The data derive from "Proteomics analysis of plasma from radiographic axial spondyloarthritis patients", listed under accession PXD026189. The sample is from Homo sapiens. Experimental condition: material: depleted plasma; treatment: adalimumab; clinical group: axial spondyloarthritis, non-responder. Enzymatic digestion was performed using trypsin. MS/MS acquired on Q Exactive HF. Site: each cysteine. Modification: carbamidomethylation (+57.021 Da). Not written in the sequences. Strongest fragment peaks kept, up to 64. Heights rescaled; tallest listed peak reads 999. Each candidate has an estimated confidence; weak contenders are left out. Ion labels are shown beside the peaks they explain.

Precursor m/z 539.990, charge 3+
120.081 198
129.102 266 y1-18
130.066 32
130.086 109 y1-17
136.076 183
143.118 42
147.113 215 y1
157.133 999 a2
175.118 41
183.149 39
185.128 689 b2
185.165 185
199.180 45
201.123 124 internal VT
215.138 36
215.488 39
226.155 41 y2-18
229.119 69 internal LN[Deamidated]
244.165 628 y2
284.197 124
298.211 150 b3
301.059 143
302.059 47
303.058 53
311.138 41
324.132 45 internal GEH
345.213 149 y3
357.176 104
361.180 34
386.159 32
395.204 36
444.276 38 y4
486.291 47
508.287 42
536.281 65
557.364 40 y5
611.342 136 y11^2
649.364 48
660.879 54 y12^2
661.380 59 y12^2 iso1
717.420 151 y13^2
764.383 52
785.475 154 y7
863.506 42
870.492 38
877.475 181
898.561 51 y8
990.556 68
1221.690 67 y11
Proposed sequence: ALLVGEHLN[Deamidated]IIVTPK (prob. 98%)
Monoisotopic mass: 1616.9501 Da | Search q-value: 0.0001 | Protein: Complement C5 (C5, P01031) | Protein positions: 475-489 | Organism: Homo sapiens